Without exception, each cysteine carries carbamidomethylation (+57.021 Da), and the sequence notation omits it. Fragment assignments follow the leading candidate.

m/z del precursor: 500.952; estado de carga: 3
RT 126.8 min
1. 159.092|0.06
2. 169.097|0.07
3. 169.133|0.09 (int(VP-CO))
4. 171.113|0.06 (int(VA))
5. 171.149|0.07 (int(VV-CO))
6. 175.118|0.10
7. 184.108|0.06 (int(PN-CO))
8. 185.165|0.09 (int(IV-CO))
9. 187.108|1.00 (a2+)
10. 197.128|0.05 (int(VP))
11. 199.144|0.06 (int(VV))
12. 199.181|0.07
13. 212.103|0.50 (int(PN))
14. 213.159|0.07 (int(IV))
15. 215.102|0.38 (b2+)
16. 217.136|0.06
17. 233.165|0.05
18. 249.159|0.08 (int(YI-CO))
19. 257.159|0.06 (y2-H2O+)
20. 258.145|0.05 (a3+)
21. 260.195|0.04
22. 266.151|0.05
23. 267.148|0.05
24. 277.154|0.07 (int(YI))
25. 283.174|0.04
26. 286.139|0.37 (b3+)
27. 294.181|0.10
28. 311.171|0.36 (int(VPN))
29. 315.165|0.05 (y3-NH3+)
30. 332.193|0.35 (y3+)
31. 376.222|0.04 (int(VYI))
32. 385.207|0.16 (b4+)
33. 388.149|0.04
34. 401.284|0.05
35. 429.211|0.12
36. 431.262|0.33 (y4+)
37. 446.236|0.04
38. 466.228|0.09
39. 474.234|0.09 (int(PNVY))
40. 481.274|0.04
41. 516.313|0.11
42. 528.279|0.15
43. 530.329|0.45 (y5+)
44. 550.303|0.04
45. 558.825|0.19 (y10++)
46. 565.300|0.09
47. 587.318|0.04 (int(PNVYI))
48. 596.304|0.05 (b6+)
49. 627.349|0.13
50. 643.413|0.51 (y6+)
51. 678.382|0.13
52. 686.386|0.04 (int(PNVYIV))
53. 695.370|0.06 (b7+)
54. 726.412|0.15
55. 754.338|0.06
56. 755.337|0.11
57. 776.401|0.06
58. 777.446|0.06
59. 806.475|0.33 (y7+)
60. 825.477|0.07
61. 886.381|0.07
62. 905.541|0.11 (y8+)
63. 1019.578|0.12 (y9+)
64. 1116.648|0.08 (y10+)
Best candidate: DVAVPNVYIVVGQK (very strong, 99%)
Monoisotopic mass: 1499.8348 Da
Bond coverage: 10 of 13
Order not shown by the fragments: D1-V2, G12-K14
Probable second peptide in the scan: KGENVVVVLVGDFK/3 at m/z 501.62, with y2+ 294.181, b4+ 429.211, y4+ 466.228, b5+ 528.279, y5+ 565.300, b6+ 627.349, y6+ 678.382, b7+ 726.412, y7+ 777.446, b8+ 825.477

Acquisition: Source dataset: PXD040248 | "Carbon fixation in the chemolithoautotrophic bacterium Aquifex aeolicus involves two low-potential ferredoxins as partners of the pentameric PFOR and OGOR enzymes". Taxonomy: Aquifex aeolicus. Sample details: strain: VF5; material: cells; medium: SME mineral medium with thiosulfate under H2/CO2; time: late exponential phase; extract: total protein extract (5% SDS), S-Trap digestion. Proteins were subjected to digestion with trypsin. Data were collected with HCD fragmentation on Q Exactive.